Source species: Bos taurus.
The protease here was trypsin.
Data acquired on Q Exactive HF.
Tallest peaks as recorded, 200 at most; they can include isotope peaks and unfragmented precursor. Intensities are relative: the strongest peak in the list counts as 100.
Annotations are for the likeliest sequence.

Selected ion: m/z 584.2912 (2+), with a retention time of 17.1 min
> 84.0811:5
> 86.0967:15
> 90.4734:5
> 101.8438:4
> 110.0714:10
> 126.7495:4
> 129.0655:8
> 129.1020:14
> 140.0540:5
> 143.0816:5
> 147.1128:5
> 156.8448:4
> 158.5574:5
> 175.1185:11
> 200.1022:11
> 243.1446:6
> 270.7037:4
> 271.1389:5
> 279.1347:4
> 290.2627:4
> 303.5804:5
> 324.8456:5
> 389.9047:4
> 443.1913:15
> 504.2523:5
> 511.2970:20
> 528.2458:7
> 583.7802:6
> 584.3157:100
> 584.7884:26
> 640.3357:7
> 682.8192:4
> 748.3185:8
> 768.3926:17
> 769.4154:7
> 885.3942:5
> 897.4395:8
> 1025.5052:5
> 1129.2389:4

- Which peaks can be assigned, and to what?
  175.12 [y1] | 511.30 [y5] | 640.34 [y6] | 768.39 [y8] | 897.44 [y9] | 1025.51 [y11] | 143.08 [b2] | 200.10 [b3] | 271.14 [b4] | 528.25 [b7] | 504.25 [y11-H2O^2] | 243.14 [a4]

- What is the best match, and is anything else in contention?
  {"AAGAEGAEPAAPR": "99%"}

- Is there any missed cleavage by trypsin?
  No, none.

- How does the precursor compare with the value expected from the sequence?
  Error in ppm: -0.1 (calculated m/z 584.2913).

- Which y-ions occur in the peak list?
  y1, y5, y6, y8, y9 and y11.